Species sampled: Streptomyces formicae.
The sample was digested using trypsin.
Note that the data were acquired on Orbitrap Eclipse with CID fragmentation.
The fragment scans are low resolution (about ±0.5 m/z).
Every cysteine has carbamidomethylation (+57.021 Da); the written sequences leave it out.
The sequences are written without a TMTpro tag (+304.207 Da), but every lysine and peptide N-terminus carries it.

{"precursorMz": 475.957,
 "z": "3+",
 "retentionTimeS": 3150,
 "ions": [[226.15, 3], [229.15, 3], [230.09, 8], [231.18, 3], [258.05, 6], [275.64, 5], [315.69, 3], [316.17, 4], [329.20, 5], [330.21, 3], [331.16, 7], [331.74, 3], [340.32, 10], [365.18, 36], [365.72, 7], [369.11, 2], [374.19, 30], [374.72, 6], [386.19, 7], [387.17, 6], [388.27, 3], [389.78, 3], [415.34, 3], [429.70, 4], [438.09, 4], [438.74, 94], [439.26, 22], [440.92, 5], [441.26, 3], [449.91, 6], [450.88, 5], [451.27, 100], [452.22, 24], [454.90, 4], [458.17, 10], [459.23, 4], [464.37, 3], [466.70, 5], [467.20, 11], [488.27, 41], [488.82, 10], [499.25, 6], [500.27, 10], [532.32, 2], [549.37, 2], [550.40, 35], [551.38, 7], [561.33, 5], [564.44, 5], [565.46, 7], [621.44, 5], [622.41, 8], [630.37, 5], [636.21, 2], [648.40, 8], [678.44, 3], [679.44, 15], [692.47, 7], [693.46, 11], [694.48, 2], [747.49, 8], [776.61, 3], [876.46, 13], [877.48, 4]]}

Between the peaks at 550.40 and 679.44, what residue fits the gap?
The gap is 129.04, which matches glutamate (E), residue mass 129.04.

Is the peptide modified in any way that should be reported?
No modifications to list.

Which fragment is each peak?
340.32 [y3^2], 365.18 [b6-18^2], 374.19 [b6^2], 389.78 [y4^2], 438.74 [b7^2], 451.27 [y1], 452.22 [y1 isotope], 488.27 [b8^2], 550.40 [y2], 551.38 [y2 isotope], 561.33 [b4], 630.37 [b5-18], 648.40 [b5], 679.44 [y3], 747.49 [b6], 876.46 [b7], 877.48 [b7 isotope]

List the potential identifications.
GAGASVEVK (very high)

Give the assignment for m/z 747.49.
At m/z 747.49 the ion is b6, which denotes the first 6 residues (GAGASV), charge 1+.

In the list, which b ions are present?
b4, b5, b6, b7 and b8.